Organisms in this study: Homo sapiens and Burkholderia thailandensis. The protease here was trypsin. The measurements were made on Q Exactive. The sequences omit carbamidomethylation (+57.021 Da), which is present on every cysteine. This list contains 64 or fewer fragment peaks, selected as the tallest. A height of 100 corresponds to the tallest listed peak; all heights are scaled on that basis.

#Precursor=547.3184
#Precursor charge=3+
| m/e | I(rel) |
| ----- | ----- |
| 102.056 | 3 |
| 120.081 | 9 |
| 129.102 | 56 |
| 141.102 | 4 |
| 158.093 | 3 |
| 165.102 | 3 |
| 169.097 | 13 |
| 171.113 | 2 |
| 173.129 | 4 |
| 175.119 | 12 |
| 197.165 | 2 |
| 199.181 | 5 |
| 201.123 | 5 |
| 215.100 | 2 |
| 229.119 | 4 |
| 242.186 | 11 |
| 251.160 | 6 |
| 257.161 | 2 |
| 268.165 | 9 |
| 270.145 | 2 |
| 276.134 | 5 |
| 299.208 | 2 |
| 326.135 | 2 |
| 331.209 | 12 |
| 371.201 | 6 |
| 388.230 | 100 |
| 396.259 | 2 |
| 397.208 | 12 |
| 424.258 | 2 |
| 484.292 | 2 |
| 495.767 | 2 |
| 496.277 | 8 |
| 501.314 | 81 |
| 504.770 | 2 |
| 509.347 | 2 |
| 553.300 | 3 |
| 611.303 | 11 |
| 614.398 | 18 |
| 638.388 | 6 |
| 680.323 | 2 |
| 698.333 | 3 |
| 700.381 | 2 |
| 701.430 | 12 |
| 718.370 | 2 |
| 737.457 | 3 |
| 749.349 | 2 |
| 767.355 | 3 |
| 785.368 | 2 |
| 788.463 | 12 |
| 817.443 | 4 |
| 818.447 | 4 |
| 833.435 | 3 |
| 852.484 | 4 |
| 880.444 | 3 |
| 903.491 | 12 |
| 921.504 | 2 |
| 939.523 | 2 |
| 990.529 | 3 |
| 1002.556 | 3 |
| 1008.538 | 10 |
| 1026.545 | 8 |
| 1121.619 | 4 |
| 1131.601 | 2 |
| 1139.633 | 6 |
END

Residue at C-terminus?
Arginine, R.

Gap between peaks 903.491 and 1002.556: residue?
The match is valine (V): gap 99.065, residue mass 99.068.

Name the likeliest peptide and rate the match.
LKPAVEVDSSLIGGVR
Posterior probability: 95%

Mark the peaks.
- 102.056: E immonium
- 141.102: int PA-CO
- 158.093: y1-NH3
- 169.097: int PA
- 171.113: int AV
- 173.129: int SL-CO
- 175.119: y1
- 201.123: int SL
- 229.119: int VE
- 242.186: b2
- 251.160: y5++
- 257.161: y2-NH3
- 268.165: int PAV
- 331.209: y3
- 371.201: y4-NH3
- 388.230: y4
- 396.259: int KPAV
- 397.208: int PAVE
- 484.292: y5-NH3
- 496.277: int PAVEV
- 501.314: y5
- 504.770: b10-H2O++
- 509.347: b5
- 611.303: int PAVEVD
- 614.398: y6
- 638.388: b6
- 701.430: y7
- 737.457: b7
- 788.463: y8
- 852.484: b8
- 903.491: y9
- 921.504: b9-H2O
- 939.523: b9
- 1002.556: y10
- 1008.538: b10-H2O
- 1026.545: b10
- 1121.619: b11-H2O
- 1131.601: y11
- 1139.633: b11